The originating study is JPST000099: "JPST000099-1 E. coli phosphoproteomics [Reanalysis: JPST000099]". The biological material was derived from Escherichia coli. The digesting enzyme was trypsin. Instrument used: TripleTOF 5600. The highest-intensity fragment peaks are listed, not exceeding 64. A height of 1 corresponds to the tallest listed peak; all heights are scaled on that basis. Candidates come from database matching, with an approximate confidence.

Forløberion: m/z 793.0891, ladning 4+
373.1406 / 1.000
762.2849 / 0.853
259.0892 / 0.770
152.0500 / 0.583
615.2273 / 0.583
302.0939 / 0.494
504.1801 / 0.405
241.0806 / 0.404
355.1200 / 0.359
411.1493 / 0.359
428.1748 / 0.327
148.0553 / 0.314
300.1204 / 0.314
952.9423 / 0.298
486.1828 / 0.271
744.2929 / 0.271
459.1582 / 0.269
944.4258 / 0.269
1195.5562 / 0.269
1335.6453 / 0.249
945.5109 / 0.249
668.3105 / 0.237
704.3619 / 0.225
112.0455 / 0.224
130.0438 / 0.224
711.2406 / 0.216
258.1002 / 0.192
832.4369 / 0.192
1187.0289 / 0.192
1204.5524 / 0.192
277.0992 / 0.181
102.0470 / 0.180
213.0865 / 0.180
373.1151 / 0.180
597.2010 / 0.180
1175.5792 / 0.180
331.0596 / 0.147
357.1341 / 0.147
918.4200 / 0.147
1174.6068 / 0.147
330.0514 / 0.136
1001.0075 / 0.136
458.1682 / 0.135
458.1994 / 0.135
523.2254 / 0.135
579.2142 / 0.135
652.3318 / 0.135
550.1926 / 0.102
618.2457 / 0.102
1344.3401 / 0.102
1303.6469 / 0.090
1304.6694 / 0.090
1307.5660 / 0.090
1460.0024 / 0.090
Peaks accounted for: b_4 373.1406, y_7 762.2849, y_2-H2O 259.0892, int(PDSGEE) 615.2273, b_3 302.0939, b_5 504.1801, b_4-H2O 355.1200, int(PDS) 300.1204, b_12++ 668.3105, b_21++ 1204.5524, y_2 277.0992, y_5 550.1926
Sequences that fit:
1) DGEAMPIENHLQLNDETEENQPDSGEEE | probable
Error: +10.2 ppm | Explained intensity: 39% | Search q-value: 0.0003 | Source protein: Chromosome partition protein MukE (mukE, Q8XDG1) | Protein positions: 198-225 | Organism: Escherichia coli | Precursor neutral mass: 3168.327 Da